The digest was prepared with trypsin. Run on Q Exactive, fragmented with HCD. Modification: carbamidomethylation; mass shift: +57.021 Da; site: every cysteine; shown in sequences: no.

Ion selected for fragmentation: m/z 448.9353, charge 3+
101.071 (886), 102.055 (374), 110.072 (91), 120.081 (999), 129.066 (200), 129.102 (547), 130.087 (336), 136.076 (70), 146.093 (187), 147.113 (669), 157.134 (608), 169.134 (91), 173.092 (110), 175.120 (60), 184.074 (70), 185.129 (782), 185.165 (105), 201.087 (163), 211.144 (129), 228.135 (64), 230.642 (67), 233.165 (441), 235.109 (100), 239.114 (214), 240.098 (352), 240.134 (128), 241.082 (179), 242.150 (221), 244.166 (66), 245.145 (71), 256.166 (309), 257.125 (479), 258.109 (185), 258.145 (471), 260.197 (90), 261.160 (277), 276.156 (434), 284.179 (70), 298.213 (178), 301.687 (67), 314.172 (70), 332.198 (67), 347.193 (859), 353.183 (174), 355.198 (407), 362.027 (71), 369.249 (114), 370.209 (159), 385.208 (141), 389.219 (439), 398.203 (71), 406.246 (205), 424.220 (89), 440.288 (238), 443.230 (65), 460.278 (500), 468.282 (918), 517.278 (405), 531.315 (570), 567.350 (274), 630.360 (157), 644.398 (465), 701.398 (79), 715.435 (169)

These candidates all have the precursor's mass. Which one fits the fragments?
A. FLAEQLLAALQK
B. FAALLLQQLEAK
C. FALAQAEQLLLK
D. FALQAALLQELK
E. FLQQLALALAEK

Answer: E
Compare the matched b and y ions: 3 for A, 4 for B, 3 for C, 3 for D and 13 for E.

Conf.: 99%
Fragment assignments:
* 120.081 = immonium F
* 101.071 = immonium Q
* 347.193 = y3
* 185.129 = LA internal
* 147.113 = y1
* 157.134 = LA-CO internal
* 531.315 = y5
* 129.102 = y1-H2O
* 460.278 = y4
* 257.125 = QQ internal
* 258.145 = y2-H2O
* 644.398 = y6
* 233.165 = a2
* 389.219 = b3
* 276.156 = y2
* 517.278 = b4
* 102.055 = immonium E
* 130.087 = y1-NH3
* 256.166 = ALA internal
* 261.160 = b2
* 242.150 = LQ internal
* 406.246 = y8-NH3 2+
* 298.213 = LAL internal
* 715.435 = y7
* 201.087 = AE internal
* 370.209 = LQQ internal
* 630.360 = b5
* 385.208 = ALAE internal
* 369.249 = LALA internal
* 173.092 = AE-CO internal
* 701.398 = b6
* 314.172 = LAE internal
* 230.642 = y4 2+